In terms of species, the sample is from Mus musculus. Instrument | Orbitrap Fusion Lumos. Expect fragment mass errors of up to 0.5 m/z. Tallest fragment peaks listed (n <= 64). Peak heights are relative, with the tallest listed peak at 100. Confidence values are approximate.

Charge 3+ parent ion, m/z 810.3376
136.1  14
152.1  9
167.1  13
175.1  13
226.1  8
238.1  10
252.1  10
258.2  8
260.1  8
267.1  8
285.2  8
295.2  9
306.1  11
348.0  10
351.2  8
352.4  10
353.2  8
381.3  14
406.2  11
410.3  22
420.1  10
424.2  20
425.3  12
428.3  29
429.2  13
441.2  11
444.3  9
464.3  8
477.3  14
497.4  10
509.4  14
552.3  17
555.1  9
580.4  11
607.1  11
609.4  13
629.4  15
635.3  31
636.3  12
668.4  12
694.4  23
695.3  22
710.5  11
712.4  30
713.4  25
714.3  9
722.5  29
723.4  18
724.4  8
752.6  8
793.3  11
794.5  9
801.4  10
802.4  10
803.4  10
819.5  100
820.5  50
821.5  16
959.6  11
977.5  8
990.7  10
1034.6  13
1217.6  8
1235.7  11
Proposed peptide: AS[+79.9663]PGEQGTGGGSQGGSGGTPSGTAGSSR (confidence 0.75) / ASPGEQGTGGGSQGGS[+79.9663]GGTPSGTAGSSR (confidence 0.10) / ASPGEQGTGGGS[+79.9663]QGGSGGTPSGTAGSSR (confidence 0.05) / ASPGEQGT[+79.9663]GGGSQGGSGGTPSGTAGSSR (confidence 0.05)
Source protein: SNF-related serine/threonine-protein kinase (Snrk, Q8VDU5) | Position in protein: 595-622 | Protein's organism: Mus musculus
Annotation for the leading candidate: 406.2 (y4) | 477.3 (y5) | 635.3 (y7) | 722.5 (y8) | 819.5 (y9) | 410.3 (y9^2+) | 977.5 (y11) | 1034.6 (y12) | 1235.7 (y15) | 801.4 (y9-H2O) | 959.6 (y11-H2O) | 1217.6 (y15-H2O) | 238.1 (b3-H3PO4) | 295.2 (b4-H3PO4) | 424.2 (b5-H3PO4) | 552.3 (b6-H3PO4) | 609.4 (b7-H3PO4) | 175.1 (y1 or y3^2+) | 636.3 (y7 isotope) | 723.4 (y8 isotope) | 820.5 (y9 isotope)